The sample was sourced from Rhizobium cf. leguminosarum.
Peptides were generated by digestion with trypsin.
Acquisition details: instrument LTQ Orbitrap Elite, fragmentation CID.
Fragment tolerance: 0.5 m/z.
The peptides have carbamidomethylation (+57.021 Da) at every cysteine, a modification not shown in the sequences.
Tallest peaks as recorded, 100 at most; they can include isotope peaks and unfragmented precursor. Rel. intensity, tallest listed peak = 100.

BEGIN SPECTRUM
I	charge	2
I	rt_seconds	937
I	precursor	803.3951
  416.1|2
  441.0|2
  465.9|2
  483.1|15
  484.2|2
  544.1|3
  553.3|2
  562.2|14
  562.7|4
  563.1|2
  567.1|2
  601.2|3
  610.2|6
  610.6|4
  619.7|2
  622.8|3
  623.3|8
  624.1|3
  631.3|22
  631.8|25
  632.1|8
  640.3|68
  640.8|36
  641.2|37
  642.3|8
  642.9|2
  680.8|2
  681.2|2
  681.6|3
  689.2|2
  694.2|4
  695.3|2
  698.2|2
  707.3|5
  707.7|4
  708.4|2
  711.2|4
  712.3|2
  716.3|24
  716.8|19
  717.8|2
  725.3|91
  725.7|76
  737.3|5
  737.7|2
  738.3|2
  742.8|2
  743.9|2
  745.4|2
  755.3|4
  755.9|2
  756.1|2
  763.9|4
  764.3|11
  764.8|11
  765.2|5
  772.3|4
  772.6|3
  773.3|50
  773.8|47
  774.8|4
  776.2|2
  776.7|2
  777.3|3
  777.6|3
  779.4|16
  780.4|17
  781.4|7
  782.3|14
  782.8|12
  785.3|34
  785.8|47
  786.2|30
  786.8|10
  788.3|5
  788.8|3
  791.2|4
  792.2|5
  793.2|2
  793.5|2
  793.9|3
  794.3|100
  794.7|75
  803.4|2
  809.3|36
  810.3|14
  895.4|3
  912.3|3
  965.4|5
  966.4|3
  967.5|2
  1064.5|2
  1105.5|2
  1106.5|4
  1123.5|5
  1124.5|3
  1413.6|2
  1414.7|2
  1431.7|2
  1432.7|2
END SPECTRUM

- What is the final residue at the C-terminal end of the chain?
  Arginine, symbol R.

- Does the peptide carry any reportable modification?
  No, nothing to report.

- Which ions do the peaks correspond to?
  544.1  y6
912.3  y9
1123.5  y12
640.3  y13++
483.1  b5
694.2  b8
809.3  b9
965.4  b10
716.3  b16++
623.3  y7-H2O
779.4  y8-H2O
780.4  y8-NH3
895.4  y9-NH3
1106.5  y12-NH3
631.3  y13-H2O++
791.2  b9-H2O
792.2  b9-NH3
562.2  b6-H2O or y12++
794.3  precursor-H2O++
484.2  b5 isotope
695.3  b8 isotope
781.4  y8-NH3 isotope
793.2  b9-NH3 isotope
810.3  b9 isotope
966.4  b10 isotope
1124.5  y12 isotope

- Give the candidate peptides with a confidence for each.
  1. PGGDRPGGDRPAGGPSR | almost certain, 99%

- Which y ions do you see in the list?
  y6, y9, y12 and y13.